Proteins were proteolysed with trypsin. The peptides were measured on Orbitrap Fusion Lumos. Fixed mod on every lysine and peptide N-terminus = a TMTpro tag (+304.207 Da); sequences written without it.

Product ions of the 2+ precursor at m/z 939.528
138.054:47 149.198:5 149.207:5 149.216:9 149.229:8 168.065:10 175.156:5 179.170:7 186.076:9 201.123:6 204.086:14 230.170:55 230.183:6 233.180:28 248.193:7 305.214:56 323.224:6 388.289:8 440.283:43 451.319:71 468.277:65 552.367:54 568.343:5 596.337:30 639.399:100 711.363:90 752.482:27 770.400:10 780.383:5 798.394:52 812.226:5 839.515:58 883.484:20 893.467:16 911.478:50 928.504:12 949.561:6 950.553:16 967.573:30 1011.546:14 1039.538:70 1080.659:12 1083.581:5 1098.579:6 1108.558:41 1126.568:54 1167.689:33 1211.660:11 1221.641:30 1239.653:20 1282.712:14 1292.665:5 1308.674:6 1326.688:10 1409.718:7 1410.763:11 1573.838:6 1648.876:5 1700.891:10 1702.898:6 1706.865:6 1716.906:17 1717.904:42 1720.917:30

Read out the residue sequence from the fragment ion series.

The precursor is at m/z 939.528, its charge is 2+, and its neutral mass is 1877.041 Da.

y series from the C-terminal end, starting value H2O + H+ (19.018):
y1 451.319: +432.301 = K(+304.21)
y2 552.367: +101.048 = T
y3 639.399: +87.032 = S
y4 752.482: +113.083 = L/I
y5 839.515: +87.033 = S
y6 967.573: +128.058 = Q
y7 1080.659: +113.086 = L/I
y8 1167.689: +87.030 = S
y9 1282.712: +115.023 = D
y10 1410.763: +128.051 = Q
Beyond the last y ion, up to the whole peptide (MH+): 467.29 = Y with the terminal +304.21

b series, N-terminal end first, starting from the mass of a proton (1.007):
b1 468.277: +467.270 = Y with the terminal +304.21
b2 596.337: +128.060 = Q
b3 711.363: +115.026 = D
b4 798.394: +87.031 = S
b5 911.478: +113.084 = L/I
b6 1039.538: +128.060 = Q
b7 1126.568: +87.030 = S
b8 1239.653: +113.085 = L/I
b9 1326.688: +87.035 = S
From the last b ion to the whole peptide (MH+ - H2O): 533.35 = a gap that could be K(+304.21) + T

For the matched peptide, YQDSLQSISTK, the calculated mass is 1877.039 Da. The masses do not tell L from I, so that choice is not read from the ladders.

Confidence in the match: 0.99
Assigned peaks:
int(SL): 201.123
cleaved tag: 305.214
a(1): 440.283
y(1): 451.319
b(1): 468.277
y(2): 552.367
a(2): 568.343
b(2): 596.337
y(3): 639.399
b(3): 711.363
y(4): 752.482
a(4): 770.400
b(4)-H2O: 780.383
b(4): 798.394
y(5): 839.515
a(5): 883.484
b(5)-H2O: 893.467
b(5): 911.478
y(6)-H2O: 949.561
y(6)-NH3: 950.553
y(6): 967.573
a(6): 1011.546
b(6): 1039.538
y(7): 1080.659
a(7): 1098.579
b(7)-H2O: 1108.558
b(7): 1126.568
y(8): 1167.689
a(8): 1211.660
b(8)-H2O: 1221.641
b(8): 1239.653
y(9): 1282.712
b(9)-H2O: 1308.674
b(9): 1326.688
b(10)-H2O: 1409.718
y(10): 1410.763